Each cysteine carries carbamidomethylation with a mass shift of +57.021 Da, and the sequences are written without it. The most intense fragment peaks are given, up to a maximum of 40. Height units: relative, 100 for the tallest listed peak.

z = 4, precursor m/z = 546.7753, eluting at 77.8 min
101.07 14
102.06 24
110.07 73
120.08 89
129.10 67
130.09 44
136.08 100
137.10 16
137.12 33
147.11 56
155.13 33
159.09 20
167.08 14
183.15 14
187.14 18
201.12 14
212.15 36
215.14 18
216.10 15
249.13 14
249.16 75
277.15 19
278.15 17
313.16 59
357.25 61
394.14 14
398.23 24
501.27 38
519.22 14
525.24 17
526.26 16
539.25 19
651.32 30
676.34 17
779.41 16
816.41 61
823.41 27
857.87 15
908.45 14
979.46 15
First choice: KHEFM(+15.99)SDTNLSEHAAIPLK (tentative)
Interpreted peaks:
101.07 14 unassigned
102.06 24 imm. E
110.07 73 imm. H
120.08 89 imm. F
129.10 67 y1-H2O
130.09 44 y1-NH3
136.08 100 unassigned
137.10 16 unassigned
137.12 33 unassigned
147.11 56 y1
155.13 33 unassigned
159.09 20 unassigned
167.08 14 unassigned
183.15 14 unassigned
187.14 18 unassigned
201.12 14 unassigned
212.15 36 unassigned
215.14 18 unassigned
216.10 15 unassigned
249.13 14 unassigned
249.16 75 unassigned
277.15 19 unassigned
278.15 17 unassigned
313.16 59 unassigned
357.25 61 y3
394.14 14 unassigned
398.23 24 y11+++
501.27 38 unassigned
519.22 14 unassigned
525.24 17 b4-NH3
526.26 16 unassigned
539.25 19 unassigned
651.32 30 unassigned
676.34 17 unassigned
779.41 16 unassigned
816.41 61 unassigned
823.41 27 unassigned
857.87 15 b15++
908.45 14 unassigned
979.46 15 unassigned

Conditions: Source organism: Homo sapiens. Experimental condition: material: formalin-fixed paraffin-embedded tumor tissue; clinical group: diffuse large B-cell lymphoma; mixed: patient tumor and super-SILAC cell line standard; extract: tryptic peptides, strong anion exchange fractionation. Protease for the digest: trypsin. Ion dissociation was performed by HCD.